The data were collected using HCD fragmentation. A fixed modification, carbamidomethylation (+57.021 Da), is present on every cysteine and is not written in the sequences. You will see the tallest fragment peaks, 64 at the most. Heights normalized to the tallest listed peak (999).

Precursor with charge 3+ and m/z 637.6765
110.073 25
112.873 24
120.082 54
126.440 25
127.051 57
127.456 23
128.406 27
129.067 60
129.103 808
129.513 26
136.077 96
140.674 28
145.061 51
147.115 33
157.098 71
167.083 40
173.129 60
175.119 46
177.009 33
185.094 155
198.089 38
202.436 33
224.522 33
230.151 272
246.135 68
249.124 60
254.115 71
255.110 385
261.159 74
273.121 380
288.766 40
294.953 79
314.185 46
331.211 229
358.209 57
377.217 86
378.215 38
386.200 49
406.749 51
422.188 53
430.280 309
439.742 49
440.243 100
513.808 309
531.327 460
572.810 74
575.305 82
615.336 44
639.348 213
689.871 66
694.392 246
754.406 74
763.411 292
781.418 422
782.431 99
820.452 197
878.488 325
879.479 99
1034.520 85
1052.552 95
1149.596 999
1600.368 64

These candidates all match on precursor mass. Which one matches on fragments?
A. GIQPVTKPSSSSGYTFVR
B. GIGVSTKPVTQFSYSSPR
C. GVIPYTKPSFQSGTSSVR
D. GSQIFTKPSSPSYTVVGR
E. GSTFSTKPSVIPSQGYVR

D, that is, GSQIFTKPSSPSYTVVGR.

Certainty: 0.99
Identified fragments: 1149.596 [y11]; 129.103 [internal VG-CO]; 531.327 [y5]; 781.418 [y7]; 255.110 [b3-H2O]; 273.121 [b3]; 878.488 [y8]; 430.280 [y4]; 763.411 [y14++]; 230.151 [internal TK]; 694.392 [y6]; 331.211 [y3]; 639.348 [y12++]; 185.094 [internal PS]; 136.077 [immonium Y]; 1052.552 [y10]; 377.217 [internal FTK]; 1034.520 [y10-H2O]; 575.305 [y11++]; 261.159 [internal IF]; 754.406 [y14-H2O++]; 157.098 [internal VG]; 689.871 [y13++]; 249.124 [internal FT]; 358.209 [a4]; 127.051 [b2-H2O]; 120.082 [immonium F]; 145.061 [b2]; 439.742 [y8++]; 386.200 [b4]; 314.185 [y3-NH3]; 175.119 [y1]; 167.083 [internal PS-H2O]